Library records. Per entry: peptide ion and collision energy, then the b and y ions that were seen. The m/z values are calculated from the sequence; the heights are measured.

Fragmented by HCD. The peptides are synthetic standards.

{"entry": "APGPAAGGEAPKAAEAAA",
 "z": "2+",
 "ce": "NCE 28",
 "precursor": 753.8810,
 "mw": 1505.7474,
 "moz": [161.092, 169.097, 226.119, 232.129, 323.171, 394.208, 465.246, 502.762, 522.267, 538.280, 573.799, 638.320, 641.325, 669.836, 673.839, 708.331, 709.357, 718.362, 728.394, 779.368, 799.431, 876.421, 985.495, 1004.516, 1042.516, 1075.553, 1113.553, 1184.591, 1338.665],
 "I": [13, 25, 21, 5, 22, 38, 54, 7, 11, 29, 12, 47, 36, 28, 89, 40, 91, 90, 29, 100, 13, 7, 12, 15, 67, 9, 26, 6, 31],
 "annotation": ["y2", "b2", "b3", "y3", "b4", "b5", "b6", "b12^2", "b7", "b13^2", "b14^2", "b15^2", "y15^2", "y16^2", "b16^2", "b9", "b17^2", "y17^2", "y8", "b10", "y9", "b11", "y11", "b12", "y12", "b13", "y13", "y14", "y16"]}

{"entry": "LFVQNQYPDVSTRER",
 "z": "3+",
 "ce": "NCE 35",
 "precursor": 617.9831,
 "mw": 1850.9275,
 "moz": [175.119, 261.160, 374.209, 480.249, 561.781, 625.810, 682.831, 746.861, 796.395, 869.929],
 "I": [100, 60, 31, 26, 19, 15, 56, 41, 62, 13],
 "annotation": ["y1", "b2", "y6^2", "y8^2", "y9^2", "y10^2", "y11^2", "y12^2", "y13^2", "y14^2"]}

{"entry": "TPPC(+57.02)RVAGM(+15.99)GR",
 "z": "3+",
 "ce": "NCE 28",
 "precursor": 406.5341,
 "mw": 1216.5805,
 "moz": [175.119, 199.108, 232.140, 356.184, 381.706, 391.703, 436.197, 461.721, 507.234, 510.247, 558.774, 606.303],
 "I": [1, 6, 1, 1, 1, 1, 1, 4, 1, 100, 12, 1],
 "annotation": ["y1", "b2", "y2", "b6^2", "y7^2", "b7^2", "y4", "y8^2", "y5", "y9^2", "y10^2", "y6"]}

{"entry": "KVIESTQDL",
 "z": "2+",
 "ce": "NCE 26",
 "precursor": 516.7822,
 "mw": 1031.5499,
 "moz": [132.102, 228.171, 247.129, 341.255, 375.187, 451.235, 470.297, 476.235, 557.329, 563.267, 658.377, 692.310, 786.436, 805.394, 901.463],
 "I": [57, 11, 99, 46, 15, 20, 30, 12, 16, 10, 27, 14, 75, 6, 100],
 "annotation": ["y1", "b2", "y2", "b3", "y3", "b8^2", "b4", "y4", "b5", "y5", "b6", "y6", "b7", "y7", "b8"]}